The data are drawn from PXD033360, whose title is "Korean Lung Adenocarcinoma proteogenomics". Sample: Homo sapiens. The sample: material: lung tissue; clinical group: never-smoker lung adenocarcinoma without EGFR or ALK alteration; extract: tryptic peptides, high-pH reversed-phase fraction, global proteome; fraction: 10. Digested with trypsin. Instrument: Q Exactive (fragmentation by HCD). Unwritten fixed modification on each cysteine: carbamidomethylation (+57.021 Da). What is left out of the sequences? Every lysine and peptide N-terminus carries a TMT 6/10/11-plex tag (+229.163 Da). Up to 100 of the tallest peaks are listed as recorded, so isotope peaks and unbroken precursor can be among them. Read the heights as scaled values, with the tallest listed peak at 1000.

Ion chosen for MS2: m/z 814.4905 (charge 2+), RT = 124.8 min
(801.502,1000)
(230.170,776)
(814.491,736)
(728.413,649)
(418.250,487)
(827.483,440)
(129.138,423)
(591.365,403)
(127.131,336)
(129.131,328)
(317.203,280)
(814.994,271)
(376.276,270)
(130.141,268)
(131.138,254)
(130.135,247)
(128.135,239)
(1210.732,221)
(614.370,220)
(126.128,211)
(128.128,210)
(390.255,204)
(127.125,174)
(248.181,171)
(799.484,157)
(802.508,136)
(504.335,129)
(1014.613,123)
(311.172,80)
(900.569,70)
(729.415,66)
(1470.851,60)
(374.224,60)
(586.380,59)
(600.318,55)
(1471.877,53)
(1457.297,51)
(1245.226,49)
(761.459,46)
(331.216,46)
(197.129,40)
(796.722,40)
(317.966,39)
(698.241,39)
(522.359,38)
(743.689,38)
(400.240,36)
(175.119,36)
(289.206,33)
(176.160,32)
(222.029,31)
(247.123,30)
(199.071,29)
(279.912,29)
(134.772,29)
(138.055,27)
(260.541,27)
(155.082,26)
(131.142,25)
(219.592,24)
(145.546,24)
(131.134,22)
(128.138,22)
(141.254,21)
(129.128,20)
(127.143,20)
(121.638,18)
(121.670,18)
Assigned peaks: 376.276 = y1 +K, 504.335 = y2 +Q, 591.365 = y3 +S, 801.502 = y5 +PI, 900.569 = y6 +V, 1014.613 = y7 +N, 1210.732 = y9 +PV, 317.203 = b1 +S, 418.250 = b2 +T, 614.370 = b4 +PV, 728.413 = b5 +N, 827.483 = b6 +V, 400.240 = b2-18, 289.206 = a1, 390.255 = a2, 586.380 = a4, 799.484 = a6, 814.491 = prec(2+), 197.129 = internal PV, 311.172 = internal PVN, 230.170 = intact tag, 126.128 = tag reporter, 127.125 = tag reporter, 127.131 = tag reporter, 128.128 = tag reporter, 128.135 = tag reporter, 128.138 = tag reporter, 129.128 = tag reporter, 129.131 = tag reporter, 129.138 = tag reporter, 130.135 = tag reporter, 130.141 = tag reporter, 131.134 = tag reporter, 131.138 = tag reporter, 131.142 = tag reporter, 729.415 = b5 M+1, 802.508 = y5 M+1, 814.994 = prec(2+) M+1
Match: STPVNVPISQK - 99%
Modified residues: only the fixed ones; Molecular formula: C67[13C]8H128N16[15N]2O21; Backbone bonds with an ion: 8 of 10; Protein match: Programmed cell death 6-interacting protein (PDCD6IP, Q8WUM4); Taxon: Homo sapiens; Neutral mass: 1626.966 Da; Order taken from the database: P3-V4, P7-I8